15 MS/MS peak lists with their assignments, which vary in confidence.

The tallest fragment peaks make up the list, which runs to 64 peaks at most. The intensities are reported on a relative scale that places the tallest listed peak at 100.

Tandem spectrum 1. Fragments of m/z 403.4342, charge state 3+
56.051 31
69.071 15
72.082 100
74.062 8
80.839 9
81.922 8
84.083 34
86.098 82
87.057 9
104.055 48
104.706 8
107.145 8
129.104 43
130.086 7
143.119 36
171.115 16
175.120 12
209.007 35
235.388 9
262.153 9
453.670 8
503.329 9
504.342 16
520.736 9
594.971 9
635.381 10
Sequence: no reliable match
Measured neutral mass: 1207.281 Da

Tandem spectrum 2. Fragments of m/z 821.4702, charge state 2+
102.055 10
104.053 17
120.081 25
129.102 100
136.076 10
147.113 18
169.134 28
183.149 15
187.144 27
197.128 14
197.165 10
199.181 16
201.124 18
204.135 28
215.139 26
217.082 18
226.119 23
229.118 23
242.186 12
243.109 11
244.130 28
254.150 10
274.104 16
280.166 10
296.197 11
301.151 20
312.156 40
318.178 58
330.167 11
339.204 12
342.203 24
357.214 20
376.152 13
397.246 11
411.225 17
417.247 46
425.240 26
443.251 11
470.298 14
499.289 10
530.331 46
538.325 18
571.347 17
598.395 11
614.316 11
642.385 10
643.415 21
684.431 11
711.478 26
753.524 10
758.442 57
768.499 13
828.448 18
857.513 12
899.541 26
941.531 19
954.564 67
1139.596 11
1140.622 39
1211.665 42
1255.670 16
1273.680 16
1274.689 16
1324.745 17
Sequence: (ac)-FKIKPIY(ph)KALNGK (firm, 99%)
Mods: acetylation on the N-terminus and phosphorylation on Y7
Mass error: +12.4 ppm
Measured neutral mass: 1640.926 Da
Fragment matches:
  120.081 Imm-F
  129.102 y1-H2O
  136.076 Imm-Y
  147.113 y1
  204.135 y2
  301.151 b2-NH3
  318.178 b2
  1140.622 b8
  1211.665 b9
  1324.745 b10

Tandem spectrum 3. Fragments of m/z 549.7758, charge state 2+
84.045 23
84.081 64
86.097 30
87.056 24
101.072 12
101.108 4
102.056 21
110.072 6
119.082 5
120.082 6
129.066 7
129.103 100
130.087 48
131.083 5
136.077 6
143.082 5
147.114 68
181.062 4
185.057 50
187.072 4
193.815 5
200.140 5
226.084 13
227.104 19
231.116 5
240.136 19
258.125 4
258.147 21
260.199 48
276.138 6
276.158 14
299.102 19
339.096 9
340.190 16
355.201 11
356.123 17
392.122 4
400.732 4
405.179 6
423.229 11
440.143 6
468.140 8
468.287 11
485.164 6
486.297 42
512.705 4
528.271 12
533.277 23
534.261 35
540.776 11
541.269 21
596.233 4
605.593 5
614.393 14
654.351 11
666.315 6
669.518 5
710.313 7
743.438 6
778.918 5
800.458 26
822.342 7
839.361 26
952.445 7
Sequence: unidentified
Measured neutral mass: 1097.537 Da

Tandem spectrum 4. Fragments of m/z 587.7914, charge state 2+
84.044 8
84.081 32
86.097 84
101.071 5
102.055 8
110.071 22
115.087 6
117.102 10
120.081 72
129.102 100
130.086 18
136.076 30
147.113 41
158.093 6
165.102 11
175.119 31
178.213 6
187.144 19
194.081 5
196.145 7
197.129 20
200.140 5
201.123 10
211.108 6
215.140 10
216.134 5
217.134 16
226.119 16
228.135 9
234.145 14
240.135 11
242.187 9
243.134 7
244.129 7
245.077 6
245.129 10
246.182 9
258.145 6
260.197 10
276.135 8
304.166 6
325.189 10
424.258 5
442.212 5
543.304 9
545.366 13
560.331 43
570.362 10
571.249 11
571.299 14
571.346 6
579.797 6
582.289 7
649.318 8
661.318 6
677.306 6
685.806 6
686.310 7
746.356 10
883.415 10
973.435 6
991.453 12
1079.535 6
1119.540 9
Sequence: unidentified
Measured neutral mass: 1173.568 Da

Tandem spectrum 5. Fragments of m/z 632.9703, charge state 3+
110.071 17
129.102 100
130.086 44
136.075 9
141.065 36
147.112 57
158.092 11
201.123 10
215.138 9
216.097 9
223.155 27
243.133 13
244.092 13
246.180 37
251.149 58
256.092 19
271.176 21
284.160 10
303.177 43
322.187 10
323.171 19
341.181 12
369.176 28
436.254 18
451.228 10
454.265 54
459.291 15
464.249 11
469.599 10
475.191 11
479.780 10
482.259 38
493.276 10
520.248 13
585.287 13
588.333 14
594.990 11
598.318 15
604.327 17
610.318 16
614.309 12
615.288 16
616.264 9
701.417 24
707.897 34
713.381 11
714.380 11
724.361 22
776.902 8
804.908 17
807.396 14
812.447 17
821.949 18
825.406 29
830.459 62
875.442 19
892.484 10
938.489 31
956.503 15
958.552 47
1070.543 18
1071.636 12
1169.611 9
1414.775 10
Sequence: (ac)-MDIGAN(deam)T(ph)LKEIENVVK (fair, 70%); or (ac)-MDIGANT(ph)LKEIENVVK selected as M+1 (speculative, 25%)
Deamidation and a 13C precursor both add about 1 Da.
Measured neutral mass: 1895.889 Da
Fragment matches (first sequence):
  129.102 y1-H2O
  130.086 y1-NH3
  147.112 y1
  244.092 int(GAN(deam))
  246.180 y2
  459.291 y4
  479.780 y8++
  588.333 y5
  701.417 y6
  804.908 y14++
  812.447 y7-H2O
  830.459 y7
  958.552 y8
  1071.636 y9

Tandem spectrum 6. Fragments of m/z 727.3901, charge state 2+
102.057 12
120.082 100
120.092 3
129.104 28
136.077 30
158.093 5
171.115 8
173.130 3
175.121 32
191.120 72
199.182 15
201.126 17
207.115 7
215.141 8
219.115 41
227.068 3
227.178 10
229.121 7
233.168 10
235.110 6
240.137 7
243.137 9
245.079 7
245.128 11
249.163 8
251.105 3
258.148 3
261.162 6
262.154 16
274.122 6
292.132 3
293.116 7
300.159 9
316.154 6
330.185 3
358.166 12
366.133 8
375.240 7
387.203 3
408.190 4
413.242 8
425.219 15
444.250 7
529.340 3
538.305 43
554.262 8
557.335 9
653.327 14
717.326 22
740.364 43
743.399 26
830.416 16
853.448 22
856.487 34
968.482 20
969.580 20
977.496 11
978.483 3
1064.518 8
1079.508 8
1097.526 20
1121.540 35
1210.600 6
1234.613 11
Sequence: unidentified
Measured neutral mass: 1452.766 Da

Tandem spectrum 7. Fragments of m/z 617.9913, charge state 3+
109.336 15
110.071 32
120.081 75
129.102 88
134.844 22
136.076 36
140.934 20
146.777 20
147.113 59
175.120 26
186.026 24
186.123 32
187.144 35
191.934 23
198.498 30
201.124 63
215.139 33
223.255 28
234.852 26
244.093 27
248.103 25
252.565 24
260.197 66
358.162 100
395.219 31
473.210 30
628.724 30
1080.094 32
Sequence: unassigned
Measured neutral mass: 1850.952 Da

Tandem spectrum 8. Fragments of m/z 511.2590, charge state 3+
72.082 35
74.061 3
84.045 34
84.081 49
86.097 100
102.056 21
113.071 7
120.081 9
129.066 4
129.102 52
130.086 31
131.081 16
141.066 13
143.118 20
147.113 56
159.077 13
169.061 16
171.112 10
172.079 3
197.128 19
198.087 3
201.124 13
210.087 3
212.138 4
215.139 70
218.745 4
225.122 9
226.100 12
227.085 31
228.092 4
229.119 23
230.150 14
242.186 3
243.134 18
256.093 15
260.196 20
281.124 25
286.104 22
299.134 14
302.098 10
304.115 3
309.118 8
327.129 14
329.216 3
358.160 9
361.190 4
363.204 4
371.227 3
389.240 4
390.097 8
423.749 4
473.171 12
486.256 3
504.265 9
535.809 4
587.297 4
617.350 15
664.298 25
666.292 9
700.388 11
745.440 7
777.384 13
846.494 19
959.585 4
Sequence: unidentified
Measured neutral mass: 1530.755 Da

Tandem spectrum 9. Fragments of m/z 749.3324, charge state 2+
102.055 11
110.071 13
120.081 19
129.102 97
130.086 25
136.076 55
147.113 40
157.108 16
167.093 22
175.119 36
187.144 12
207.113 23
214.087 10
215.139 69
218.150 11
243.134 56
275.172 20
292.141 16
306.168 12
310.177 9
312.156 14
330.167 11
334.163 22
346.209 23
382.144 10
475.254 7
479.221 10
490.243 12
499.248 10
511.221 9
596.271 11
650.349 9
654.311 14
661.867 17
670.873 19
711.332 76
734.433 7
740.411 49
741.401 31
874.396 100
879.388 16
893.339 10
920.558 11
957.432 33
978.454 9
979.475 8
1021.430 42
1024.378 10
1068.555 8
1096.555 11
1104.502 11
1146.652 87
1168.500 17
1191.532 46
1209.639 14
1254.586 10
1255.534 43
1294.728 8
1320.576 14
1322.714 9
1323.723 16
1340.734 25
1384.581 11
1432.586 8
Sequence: (ac)-ISSLFS(ph)SFISC(cam)K (good, 90%); or (ac)-ISSLFSS(ph)FISC(cam)K (speculative, 10%)
The site of the modification is ambiguous.
Mods: acetylation on the N-terminus, phosphorylation on S6 and carbamidomethylation on C11
Mass error: -8.0 ppm
Measured neutral mass: 1496.650 Da
Fragment matches (first sequence):
  120.081 Imm-F
  129.102 y1-H2O
  130.086 y1-NH3
  147.113 y1
  215.139 a2
  243.134 b2
  312.156 b3-H2O
  330.167 b3
  479.221 y8-H3PO4++
  1104.502 b9
  1168.500 y9
  1191.532 b10
  1255.534 y10

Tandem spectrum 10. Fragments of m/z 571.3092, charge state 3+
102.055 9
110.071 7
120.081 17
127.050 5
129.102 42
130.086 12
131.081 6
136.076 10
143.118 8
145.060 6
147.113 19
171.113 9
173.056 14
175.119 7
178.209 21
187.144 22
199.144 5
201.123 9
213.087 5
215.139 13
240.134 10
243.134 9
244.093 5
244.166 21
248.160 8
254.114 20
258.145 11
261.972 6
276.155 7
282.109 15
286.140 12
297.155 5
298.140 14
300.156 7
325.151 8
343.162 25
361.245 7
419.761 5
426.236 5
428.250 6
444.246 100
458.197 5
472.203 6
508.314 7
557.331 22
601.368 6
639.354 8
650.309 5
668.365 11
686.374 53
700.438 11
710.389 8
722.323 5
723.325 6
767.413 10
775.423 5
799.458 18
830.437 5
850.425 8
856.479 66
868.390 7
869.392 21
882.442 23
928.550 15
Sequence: no confident match
Measured neutral mass: 1710.906 Da

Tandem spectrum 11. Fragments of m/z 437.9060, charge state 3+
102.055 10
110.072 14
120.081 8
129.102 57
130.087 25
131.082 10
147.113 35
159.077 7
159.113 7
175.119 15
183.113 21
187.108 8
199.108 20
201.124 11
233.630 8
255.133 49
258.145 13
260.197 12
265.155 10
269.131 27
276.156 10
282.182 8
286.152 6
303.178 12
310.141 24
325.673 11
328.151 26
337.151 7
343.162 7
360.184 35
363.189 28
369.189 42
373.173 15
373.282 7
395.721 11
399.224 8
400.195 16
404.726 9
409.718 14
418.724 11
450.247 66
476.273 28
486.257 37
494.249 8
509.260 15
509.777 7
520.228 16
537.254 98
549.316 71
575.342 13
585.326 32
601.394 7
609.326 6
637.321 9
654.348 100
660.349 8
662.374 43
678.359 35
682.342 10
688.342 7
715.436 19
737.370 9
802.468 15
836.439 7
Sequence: not identified
Measured neutral mass: 1310.696 Da

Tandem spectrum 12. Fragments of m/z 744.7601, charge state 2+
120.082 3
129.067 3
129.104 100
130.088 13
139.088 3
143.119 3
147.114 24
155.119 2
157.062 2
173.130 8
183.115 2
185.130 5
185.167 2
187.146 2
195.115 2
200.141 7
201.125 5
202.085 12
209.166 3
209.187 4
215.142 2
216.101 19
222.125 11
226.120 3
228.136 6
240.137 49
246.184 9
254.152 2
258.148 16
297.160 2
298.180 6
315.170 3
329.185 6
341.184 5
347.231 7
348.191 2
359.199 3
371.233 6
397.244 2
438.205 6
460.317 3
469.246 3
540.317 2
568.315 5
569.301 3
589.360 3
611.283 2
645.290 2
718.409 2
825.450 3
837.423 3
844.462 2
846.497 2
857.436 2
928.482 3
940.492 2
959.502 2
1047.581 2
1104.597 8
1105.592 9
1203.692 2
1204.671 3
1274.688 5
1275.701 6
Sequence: unassigned
Measured neutral mass: 1487.506 Da

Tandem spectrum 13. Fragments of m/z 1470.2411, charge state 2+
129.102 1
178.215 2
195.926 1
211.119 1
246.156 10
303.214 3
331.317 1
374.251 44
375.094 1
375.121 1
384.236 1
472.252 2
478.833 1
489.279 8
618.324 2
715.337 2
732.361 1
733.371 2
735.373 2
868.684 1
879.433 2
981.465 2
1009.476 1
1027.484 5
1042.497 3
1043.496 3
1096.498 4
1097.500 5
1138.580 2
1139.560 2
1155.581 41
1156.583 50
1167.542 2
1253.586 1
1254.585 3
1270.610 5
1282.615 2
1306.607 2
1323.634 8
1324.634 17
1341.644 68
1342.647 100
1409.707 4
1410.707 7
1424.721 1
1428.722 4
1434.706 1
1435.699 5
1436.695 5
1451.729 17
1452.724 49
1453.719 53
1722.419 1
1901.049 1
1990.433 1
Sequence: unidentified
Measured neutral mass: 2938.468 Da

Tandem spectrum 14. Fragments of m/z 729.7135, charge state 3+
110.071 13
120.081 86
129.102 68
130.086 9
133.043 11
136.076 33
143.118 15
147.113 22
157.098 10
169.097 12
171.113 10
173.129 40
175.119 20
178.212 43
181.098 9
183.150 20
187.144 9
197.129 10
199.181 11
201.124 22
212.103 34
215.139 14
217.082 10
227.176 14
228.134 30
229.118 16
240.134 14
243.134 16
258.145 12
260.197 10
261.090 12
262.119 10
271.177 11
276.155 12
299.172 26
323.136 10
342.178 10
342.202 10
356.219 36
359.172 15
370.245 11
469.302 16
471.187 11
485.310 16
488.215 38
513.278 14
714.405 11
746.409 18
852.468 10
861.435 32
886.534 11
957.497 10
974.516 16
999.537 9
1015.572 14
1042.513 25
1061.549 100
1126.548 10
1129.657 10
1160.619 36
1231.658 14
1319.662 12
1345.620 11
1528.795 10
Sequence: no confident match
Measured neutral mass: 2186.119 Da

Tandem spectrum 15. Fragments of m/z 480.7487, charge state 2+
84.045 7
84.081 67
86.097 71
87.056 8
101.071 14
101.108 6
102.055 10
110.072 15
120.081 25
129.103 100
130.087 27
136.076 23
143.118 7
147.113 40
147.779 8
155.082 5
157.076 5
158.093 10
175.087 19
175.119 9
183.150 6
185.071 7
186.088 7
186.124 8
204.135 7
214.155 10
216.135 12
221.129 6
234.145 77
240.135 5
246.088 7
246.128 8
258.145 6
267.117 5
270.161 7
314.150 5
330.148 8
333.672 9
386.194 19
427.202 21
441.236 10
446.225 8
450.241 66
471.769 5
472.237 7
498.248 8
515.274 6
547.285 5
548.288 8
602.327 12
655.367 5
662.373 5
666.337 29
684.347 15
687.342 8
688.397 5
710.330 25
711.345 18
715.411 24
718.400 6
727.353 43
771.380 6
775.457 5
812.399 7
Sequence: no confident match
Measured neutral mass: 959.483 Da

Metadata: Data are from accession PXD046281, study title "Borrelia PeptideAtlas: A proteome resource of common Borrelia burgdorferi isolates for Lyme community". organism=Borreliella burgdorferi.